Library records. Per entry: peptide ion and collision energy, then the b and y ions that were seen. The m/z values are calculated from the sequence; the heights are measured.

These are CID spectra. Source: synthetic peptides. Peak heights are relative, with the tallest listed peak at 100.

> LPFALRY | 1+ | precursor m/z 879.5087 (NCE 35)
	338.182 (3%) y2
	358.213 (5%) b3
	429.250 (26%) b4
	451.266 (4%) y3
	522.303 (10%) y4
	542.334 (16%) b5
	669.372 (14%) y5
	698.435 (100%) b6
	766.425 (9%) y6

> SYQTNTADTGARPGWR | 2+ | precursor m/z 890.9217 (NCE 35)
	361.198 (3%) y2
	379.161 (3%) b3
	418.220 (2%) y3
	450.744 (54%) y8++
	480.209 (8%) b4
	508.257 (3%) y9++
	515.273 (57%) y4
	543.776 (1%) y10++
	594.252 (12%) b5
	633.789 (37%) b12++
	651.321 (5%) y12++
	671.374 (4%) y5
	682.315 (3%) b13++
	695.299 (7%) b6
	701.845 (8%) y13++
	710.826 (2%) b14++
	742.411 (3%) y6
	766.337 (7%) b7
	799.432 (6%) y7
	847.406 (15%) y15++
	881.364 (50%) b8
	900.480 (100%) y8
	982.411 (2%) b9
	1015.507 (7%) y9
	1086.544 (2%) y10
	1110.470 (1%) b11
	1187.592 (1%) y11
	1266.571 (36%) b12
	1301.635 (1%) y12
	1606.724 (12%) b15

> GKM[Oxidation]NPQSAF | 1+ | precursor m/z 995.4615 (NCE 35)
	333.159 (2%) b3
	447.202 (8%) b4
	452.214 (1%) y4
	544.255 (3%) b5
	549.267 (43%) y5
	663.310 (15%) y6
	672.313 (14%) b6
	759.345 (12%) b7
	810.345 (7%) y7
	830.383 (100%) b8

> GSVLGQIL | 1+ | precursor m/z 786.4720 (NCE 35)
	357.213 (3%) b4
	373.245 (6%) y3
	414.235 (3%) b5
	430.266 (4%) y4
	542.293 (22%) b6
	543.350 (18%) y5
	642.419 (5%) y6
	655.377 (100%) b7

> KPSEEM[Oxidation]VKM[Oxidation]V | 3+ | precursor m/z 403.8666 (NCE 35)
	226.155 (12%) b2
	320.164 (31%) y5++
	359.657 (69%) b6++
	384.685 (12%) y6++
	393.217 (38%) y3
	442.230 (6%) b4
	473.239 (12%) b8++
	492.285 (50%) y4
	492.722 (19%) y8++
	546.757 (100%) b9++
	571.272 (19%) b5
	718.308 (12%) b6
	945.471 (25%) b8

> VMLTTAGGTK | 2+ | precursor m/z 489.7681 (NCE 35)
	231.116 (32%) b2
	248.160 (2%) y2
	344.200 (13%) b3
	362.203 (5%) y4
	374.714 (8%) y8++
	433.241 (7%) y5
	440.234 (4%) y9++
	445.248 (7%) b4
	534.288 (10%) y6
	546.296 (1%) b5
	617.333 (3%) b6
	635.336 (35%) y7
	731.376 (2%) b8
	748.420 (100%) y8
	832.423 (3%) b9
	879.460 (16%) y9

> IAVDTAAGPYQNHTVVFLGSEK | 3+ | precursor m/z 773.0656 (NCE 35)
	284.197 (2%) b3
	399.224 (4%) b4
	500.271 (4%) b5
	571.309 (11%) b6
	615.828 (2%) y11++
	642.346 (16%) b7
	679.857 (3%) y12++
	680.361 (3%) y6
	699.367 (5%) b8
	720.349 (1%) b14++
	761.388 (6%) y13++
	779.430 (1%) y7
	809.915 (24%) y14++
	838.426 (100%) y15++
	873.944 (82%) y16++
	909.463 (28%) y17++
	959.987 (22%) y18++
	978.005 (2%) b19++
	1017.500 (42%) y19++
	1067.034 (32%) y20++
	1102.553 (5%) y21++

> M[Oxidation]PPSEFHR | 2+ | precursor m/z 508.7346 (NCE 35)
	175.119 (10%) y1
	245.095 (10%) b2
	312.178 (5%) y2
	338.164 (1%) y5++
	342.148 (3%) b3
	386.690 (100%) y6++
	429.180 (2%) b4
	435.217 (20%) y7++
	459.246 (11%) y3
	558.223 (3%) b5
	588.289 (5%) y4
	675.321 (11%) y5
	705.291 (3%) b6
	772.374 (78%) y6
	842.350 (11%) b7
	869.426 (10%) y7

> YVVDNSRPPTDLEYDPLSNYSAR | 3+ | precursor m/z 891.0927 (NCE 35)
	263.139 (6%) b2
	333.188 (4%) y3
	362.207 (4%) b3
	454.235 (27%) y8++
	466.235 (1%) b8++
	477.234 (3%) b4
	496.251 (8%) y4
	511.749 (6%) y9++
	565.285 (1%) b10++
	591.277 (4%) b5
	593.280 (6%) y10++
	610.294 (11%) y5
	622.799 (8%) b11++
	657.802 (3%) y11++
	678.309 (3%) b6
	679.341 (14%) b12++
	697.326 (30%) y6
	714.344 (2%) y12++
	743.862 (50%) b13++
	810.410 (10%) y7
	825.394 (39%) b14++
	834.410 (68%) b7
	870.907 (2%) y15++
	882.907 (24%) b15++
	907.463 (100%) y8
	919.434 (55%) y16++
	931.463 (32%) b8
	987.976 (16%) b17++
	997.484 (7%) y17++
	1022.490 (49%) y9
	1031.492 (9%) b18++
	1041.000 (8%) y18++
	1088.513 (7%) b19++
	1098.022 (17%) y19++
	1129.564 (2%) b10
	1155.535 (33%) y20++
	1170.045 (12%) b20++
	1185.553 (35%) y10
	1205.069 (73%) y21++
	1213.561 (4%) b21++
	1244.591 (4%) b11
	1254.604 (3%) y22++
	1314.596 (10%) y11
	1357.675 (4%) b12
	1427.680 (3%) y12
	1486.717 (6%) b13
	1649.781 (2%) b14
	1764.807 (9%) b15